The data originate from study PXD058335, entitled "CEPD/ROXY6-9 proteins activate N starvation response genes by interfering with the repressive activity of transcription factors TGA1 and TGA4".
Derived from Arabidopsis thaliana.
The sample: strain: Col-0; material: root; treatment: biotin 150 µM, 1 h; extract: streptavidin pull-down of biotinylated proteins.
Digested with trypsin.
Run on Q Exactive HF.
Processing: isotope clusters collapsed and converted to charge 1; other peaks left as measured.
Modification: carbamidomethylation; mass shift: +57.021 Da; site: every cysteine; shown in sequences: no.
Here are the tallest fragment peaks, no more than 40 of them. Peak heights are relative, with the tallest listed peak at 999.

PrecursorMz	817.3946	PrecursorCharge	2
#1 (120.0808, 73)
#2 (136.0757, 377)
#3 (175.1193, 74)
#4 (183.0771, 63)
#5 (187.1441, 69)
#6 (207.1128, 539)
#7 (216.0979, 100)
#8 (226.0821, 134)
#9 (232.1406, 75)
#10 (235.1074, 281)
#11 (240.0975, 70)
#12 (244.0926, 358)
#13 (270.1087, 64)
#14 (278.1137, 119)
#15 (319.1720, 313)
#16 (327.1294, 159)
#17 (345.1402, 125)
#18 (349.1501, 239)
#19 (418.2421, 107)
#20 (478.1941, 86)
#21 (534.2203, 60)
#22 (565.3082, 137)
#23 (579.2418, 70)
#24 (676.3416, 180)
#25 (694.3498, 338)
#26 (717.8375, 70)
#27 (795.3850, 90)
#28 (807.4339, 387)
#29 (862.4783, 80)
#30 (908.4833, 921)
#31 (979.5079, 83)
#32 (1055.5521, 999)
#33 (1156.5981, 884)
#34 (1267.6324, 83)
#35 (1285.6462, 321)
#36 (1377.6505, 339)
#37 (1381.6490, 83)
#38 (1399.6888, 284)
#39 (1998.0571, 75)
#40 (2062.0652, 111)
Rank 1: AYNETFTLT[Formyl]FVSGR
Probability correct: 0.90
Mods: formylation on T9; Formula: C74H108N18O24; Cleavages seen: 12 of 13; Observed mass: 1632.775 Da; Residues whose order the peaks leave open: A1-Y2
Peak assignments:
120.0808	Imm-F
136.0757	Imm-Y
175.1193	y1+
207.1128	a2+
216.0979	internal-NE-CO
226.0821	internal-NE-H2O
232.1406	y2+
235.1074	b2+
244.0926	internal-NE
278.1137	internal-YN
319.1720	y3+
327.1294	internal-NET-H2O
345.1402	internal-NET
349.1501	b3+
418.2421	y4+
478.1941	b4+
565.3082	y5+
579.2418	b5+
676.3416	y6-H2O+
694.3498	y6+
807.4339	y7+
908.4833	y8+
1055.5521	y9+
1156.5981	y10+
1267.6324	y11-H2O+
1285.6462	y11+
1399.6888	y12+